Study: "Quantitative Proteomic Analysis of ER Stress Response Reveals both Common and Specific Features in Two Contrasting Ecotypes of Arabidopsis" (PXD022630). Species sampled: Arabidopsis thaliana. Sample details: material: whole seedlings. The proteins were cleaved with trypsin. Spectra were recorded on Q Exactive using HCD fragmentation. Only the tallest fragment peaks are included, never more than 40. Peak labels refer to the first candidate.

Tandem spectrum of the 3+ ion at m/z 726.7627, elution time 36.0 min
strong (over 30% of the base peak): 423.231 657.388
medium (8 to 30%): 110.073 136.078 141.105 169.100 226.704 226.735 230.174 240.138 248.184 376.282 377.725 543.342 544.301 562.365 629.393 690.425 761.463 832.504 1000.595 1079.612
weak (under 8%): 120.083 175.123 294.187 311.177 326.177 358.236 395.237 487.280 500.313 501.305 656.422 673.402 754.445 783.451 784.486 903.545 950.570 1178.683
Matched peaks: y1 at 376.282, y2 at 562.365, y3 at 690.425, y4 at 761.463, y5 at 832.504, y6 at 903.545, y7 at 1000.595, b1 at 358.236, b2 at 487.280, b3 at 544.301, b4 at 657.388, b5 at 754.445, b7 at 950.570, b8 at 1079.612, b9 at 1178.683, y3-17 at 673.402, a4 at 629.393, internal-PA-28 at 141.105, internal-PA at 169.100, internal-PAA at 240.138, internal-PPV at 294.187, internal-PAAA at 311.177, internal-PVE at 326.177, internal-PPVE at 423.231, tag ion at 230.174
Peptide call: [TMT6plex]-QEGLPPVEVPAAAQWK[TMT6plex]
P(correct): 99%
Elemental formula: C95[13C]8H162N22[15N]2O27; Theoretical neutral mass: 2177.2250 Da; Matched intensity: 79%; Backbone bonds with an ion: 14 of 15; Precursor neutral mass: 2177.266 Da